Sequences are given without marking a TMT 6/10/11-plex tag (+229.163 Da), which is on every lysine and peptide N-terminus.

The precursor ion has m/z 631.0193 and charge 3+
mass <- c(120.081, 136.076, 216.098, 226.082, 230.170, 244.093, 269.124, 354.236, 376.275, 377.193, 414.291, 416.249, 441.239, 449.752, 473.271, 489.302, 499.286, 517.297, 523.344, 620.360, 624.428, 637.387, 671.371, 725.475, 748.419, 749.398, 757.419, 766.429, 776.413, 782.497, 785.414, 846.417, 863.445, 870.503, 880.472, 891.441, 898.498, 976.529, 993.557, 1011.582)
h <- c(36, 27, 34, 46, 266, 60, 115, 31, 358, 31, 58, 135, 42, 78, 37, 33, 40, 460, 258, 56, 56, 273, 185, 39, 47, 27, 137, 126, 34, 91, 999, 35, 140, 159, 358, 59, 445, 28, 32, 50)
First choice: WTPGNLINENFK, probability 99%
Molecular formula: C82[13C]8H137N19[15N]2O23
Calculated monoisotopic mass: 1890.0405 Da
Mass error: -2.4 ppm
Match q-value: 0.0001
Source protein: Thiamine pyrophosphokinase 1 (Dmel\CG14721, Q8T4A5)
Protein positions: 82-93
Organism: Drosophila melanogaster
What each peak is: imm F at 120.08; internal-NE-CO at 216.10; internal-NE-H2O at 226.08; intact tag at 230.17; internal-NE at 244.09; internal-PGN at 269.12; y1 at 376.28; b1 at 416.25; a2 at 489.30; b2-H2O at 499.29; b2 at 517.30; y2 at 523.34; y3-NH3 at 620.36; y3 at 637.39; b4 at 671.37; y4-H2O at 748.42; y4-NH3 at 749.40; a5 at 757.42; y4 at 766.43; b5 at 785.41; y5-NH3 at 863.45; a6 at 870.50; y5 at 880.47; b6 at 898.50; y6-NH3 at 976.53; y6 at 993.56; b7 at 1011.58

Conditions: The specimen is from Drosophila melanogaster. Experimental condition: run type: fraction series; strain: w1118; material: thorax (skeletal muscle), male; mixed conditions: age 1 week and 8 weeks; fraction: 6. Cleaved with trypsin. Acquisition details: instrument Orbitrap Fusion, fragmentation HCD.